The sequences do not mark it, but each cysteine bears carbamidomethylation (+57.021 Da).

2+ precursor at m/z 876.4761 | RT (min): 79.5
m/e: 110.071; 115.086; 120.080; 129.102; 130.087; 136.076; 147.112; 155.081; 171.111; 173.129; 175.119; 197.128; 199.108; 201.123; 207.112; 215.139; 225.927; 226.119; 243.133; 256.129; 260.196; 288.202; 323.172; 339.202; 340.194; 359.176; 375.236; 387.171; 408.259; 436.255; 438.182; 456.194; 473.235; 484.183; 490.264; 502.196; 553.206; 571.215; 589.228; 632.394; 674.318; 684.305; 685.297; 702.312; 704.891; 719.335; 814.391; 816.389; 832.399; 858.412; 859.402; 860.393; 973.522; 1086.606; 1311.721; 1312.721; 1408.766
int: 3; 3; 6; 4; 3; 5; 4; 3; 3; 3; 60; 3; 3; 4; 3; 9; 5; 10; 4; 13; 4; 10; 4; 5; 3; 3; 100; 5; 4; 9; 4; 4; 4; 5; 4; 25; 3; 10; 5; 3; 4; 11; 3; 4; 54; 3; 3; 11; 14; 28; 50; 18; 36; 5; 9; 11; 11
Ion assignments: 129.102: y1-H2O; 130.087: y1-NH3; 147.112: y1; 215.139: a2; 243.133: b2; 260.196: y2; 323.172: internal-PPQ; 339.202: internal-PQI; 436.255: internal-PPQI; 632.394: y6; 704.891: y13 2+; 973.522: y9; 1086.606: y10; 1311.721: y12; 1312.721: y12 M+1; 1408.766: y13
ID: EITPPQIPEDLSTAIK, 99%
Modified residues: none | Calculated mass: 1750.9353 Da | Precursor mass error: +1.3 ppm | Intensity explained: 27% | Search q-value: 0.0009 | From protein: ATP citrate synthase (LOC101263147, A0A3Q7EYC4) | Residues: 328-343 | Neutral mass: 1750.938 Da | Order taken from the database: E1-I2, P5-Q6, P8-D10, L11-A14

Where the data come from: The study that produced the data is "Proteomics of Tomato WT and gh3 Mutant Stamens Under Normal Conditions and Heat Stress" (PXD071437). Species of origin: Solanum lycopersicum. Recorded for this sample: strain: Micro-Tom; material: stamens from 10 mm floral buds. The peptides result from digestion with trypsin. The experiment used Q Exactive as its mass spectrometer.